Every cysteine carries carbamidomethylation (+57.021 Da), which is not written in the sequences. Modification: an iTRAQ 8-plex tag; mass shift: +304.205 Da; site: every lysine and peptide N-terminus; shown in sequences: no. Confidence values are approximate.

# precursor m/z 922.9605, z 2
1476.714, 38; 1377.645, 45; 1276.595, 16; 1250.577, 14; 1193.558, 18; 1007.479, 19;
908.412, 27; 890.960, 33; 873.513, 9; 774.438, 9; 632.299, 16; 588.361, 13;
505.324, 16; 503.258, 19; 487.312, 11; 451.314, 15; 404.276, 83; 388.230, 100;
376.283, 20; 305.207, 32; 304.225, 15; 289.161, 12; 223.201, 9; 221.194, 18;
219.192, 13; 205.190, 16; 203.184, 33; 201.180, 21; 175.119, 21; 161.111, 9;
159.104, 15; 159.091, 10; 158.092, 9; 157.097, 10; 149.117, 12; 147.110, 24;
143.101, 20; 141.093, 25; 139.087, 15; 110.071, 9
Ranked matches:
1. VTM(+15.99)WVFEEDVGGR	99%
Mods: oxidation on M3
Elemental formula: C75[13C]7H125N20[15N]O25S
Theoretical neutral mass: 1843.9081 Da
Error: -0.9 ppm
Identified fragments:
157.10,int VG
158.09,y1-NH3+
159.09,imm. W
175.12,y1+
289.16,y3+
376.28,a1+
388.23,y4+
404.28,b1+
503.26,y5+
505.32,b2+
588.36,b3-CH4SO+
632.30,y6+
873.51,b5-CH4SO+
890.96,prec-CH4SO++
908.41,y8+
1007.48,y9+
1193.56,y10+
1276.60,y11-CH4SO+
1377.65,y12-CH4SO+

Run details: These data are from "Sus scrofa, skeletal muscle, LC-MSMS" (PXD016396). The sample was sourced from Sus scrofa domesticus. The sample: run type: fraction series; strain: Duroc x Landrace x Large White crossbred; material: longissimus dorsi skeletal muscle; multiplexed diets: control (1.31% lysine), lysine deficiency (0.83% lysine), lysine rescue, pooled reference; fraction: 12. For digestion, trypsin was used. Tandem mass spectra were obtained on Orbitrap Fusion by means of HCD fragmentation.